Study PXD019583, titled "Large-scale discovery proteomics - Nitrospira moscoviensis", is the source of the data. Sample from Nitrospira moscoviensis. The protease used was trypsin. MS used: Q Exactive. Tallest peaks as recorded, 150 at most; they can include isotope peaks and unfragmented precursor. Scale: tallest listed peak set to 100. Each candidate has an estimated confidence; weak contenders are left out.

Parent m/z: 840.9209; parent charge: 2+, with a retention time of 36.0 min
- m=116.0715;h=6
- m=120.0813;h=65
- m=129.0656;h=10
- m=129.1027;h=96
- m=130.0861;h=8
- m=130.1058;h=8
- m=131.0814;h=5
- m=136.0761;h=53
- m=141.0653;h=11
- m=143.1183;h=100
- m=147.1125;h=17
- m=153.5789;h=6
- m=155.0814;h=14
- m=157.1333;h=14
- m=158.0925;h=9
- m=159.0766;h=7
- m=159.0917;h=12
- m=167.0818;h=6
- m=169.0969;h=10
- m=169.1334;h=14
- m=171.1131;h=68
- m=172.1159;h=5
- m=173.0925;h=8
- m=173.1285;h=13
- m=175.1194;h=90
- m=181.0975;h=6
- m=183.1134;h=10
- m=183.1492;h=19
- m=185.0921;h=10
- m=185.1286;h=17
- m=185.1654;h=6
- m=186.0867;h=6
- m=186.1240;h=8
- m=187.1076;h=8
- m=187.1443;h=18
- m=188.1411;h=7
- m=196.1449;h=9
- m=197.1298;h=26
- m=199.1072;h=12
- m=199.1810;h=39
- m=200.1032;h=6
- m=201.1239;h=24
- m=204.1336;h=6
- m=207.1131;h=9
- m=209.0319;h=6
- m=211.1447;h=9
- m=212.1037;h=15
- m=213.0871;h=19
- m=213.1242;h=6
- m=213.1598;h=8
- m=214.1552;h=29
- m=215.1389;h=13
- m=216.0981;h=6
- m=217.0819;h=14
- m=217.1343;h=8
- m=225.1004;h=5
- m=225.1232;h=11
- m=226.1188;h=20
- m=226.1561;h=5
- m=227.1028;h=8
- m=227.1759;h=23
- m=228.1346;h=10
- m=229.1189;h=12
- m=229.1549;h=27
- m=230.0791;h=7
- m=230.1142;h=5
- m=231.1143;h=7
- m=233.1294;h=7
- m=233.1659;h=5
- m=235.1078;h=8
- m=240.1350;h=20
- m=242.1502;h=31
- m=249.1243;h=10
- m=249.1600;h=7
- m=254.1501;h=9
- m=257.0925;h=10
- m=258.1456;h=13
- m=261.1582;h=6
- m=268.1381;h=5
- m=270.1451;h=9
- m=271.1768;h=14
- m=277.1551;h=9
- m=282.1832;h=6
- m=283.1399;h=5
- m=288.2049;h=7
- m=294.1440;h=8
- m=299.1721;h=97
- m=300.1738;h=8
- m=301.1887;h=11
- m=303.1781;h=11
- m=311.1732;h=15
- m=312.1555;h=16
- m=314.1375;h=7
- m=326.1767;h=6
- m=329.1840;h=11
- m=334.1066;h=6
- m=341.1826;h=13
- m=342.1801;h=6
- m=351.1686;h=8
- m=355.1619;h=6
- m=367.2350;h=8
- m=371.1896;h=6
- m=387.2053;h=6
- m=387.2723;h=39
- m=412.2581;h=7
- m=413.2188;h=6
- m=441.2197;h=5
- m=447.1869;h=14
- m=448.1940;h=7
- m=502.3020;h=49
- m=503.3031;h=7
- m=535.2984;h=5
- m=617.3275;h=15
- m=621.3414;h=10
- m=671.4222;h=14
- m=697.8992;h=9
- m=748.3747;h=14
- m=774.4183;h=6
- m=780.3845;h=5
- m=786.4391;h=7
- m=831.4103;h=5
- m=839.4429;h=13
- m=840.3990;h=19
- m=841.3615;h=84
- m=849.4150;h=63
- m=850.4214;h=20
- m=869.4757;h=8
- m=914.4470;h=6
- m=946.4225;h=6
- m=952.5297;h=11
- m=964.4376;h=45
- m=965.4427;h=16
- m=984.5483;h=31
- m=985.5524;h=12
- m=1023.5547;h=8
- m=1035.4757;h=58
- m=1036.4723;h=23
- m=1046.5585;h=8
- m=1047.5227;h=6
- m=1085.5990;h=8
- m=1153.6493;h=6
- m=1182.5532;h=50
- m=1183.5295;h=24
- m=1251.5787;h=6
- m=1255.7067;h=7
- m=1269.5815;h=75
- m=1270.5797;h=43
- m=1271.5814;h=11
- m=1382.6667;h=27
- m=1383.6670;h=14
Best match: GIQLSFADTMDDVIR
How sure: confident
Alternative assignments: -
Modified residues: none | Formula: C72H117N19O25S | Monoisotopic mass: 1679.8189 Da | Matched intensity: 48% | Bonds covered: 13 of 14 | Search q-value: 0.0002 | Protein's organism: Nitrospira moscoviensis | Neutral mass: 1679.827 Da | Order not shown by the fragments: G1-I2
Assigned peaks: imm. F at 120.0813, a2 at 143.1183, y1-NH3 at 158.0925, b2 at 171.1131, b2 M+1 at 172.1159, internal LS-CO at 173.1285, y1 at 175.1194, internal LS-H2O at 183.1134, internal VI-CO at 185.1654, internal LS at 201.1239, internal SF-CO at 207.1131, internal VI at 213.1598, internal IQ-CO at 214.1552, internal DT at 217.0819, internal SF at 235.1078, internal IQ at 242.1502, a3 at 271.1768, y2 at 288.2049, b3 at 299.1721, b3 M+1 at 300.1738, internal QLS-H2O at 311.1732, internal QLS at 329.1840, y3 at 387.2723, b4 at 412.2581, y4 at 502.3020, y4 M+1 at 503.3031, y5 at 617.3275, y6 at 748.3747, y7-H2O at 831.4103, y7 at 849.4150, y7 M+1 at 850.4214, y8 at 964.4376, y8 M+1 at 965.4427, y9 at 1035.4757, y9 M+1 at 1036.4723, y10 at 1182.5532, y11-H2O at 1251.5787, y11 at 1269.5815, y11 M+1 at 1270.5797, y11 M+2 at 1271.5814, y12 at 1382.6667, y12 M+1 at 1383.6670